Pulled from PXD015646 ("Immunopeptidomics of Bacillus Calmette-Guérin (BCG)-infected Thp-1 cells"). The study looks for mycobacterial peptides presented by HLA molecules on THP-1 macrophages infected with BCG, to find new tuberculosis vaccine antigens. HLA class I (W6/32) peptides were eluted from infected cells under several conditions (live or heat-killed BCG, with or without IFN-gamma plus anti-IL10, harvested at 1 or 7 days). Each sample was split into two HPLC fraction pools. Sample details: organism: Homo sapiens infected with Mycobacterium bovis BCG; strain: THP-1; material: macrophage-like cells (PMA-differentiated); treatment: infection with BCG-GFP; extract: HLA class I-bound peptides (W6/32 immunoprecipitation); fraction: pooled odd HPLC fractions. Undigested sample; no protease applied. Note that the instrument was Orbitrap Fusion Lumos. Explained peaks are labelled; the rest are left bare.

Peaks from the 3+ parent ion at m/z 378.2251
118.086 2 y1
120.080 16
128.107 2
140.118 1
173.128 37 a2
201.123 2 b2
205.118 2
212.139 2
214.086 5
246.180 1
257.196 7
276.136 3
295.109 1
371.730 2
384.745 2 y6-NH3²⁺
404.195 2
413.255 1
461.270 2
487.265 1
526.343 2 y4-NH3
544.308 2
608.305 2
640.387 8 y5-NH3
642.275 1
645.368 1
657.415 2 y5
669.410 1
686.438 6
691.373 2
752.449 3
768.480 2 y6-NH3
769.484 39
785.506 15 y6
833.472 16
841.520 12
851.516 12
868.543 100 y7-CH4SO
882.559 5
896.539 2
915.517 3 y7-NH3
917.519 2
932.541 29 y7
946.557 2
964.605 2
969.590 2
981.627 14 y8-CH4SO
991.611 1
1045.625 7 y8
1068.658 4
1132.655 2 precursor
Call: SIM(ox)KNLRRV
Conf.: very strong, 99%
Modified residues: oxidation on M3 | Chemical formula: C47H89N17O13S | Monoisotopic mass: 1131.6546 Da | Explained intensity: 58% | Backbone bonds with an ion: 5 of 8 | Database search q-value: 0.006 | Protein: L-lactate dehydrogenase A chain (LDHA, P00338) | Location: 262-270 | Measured neutral mass: 1131.653 Da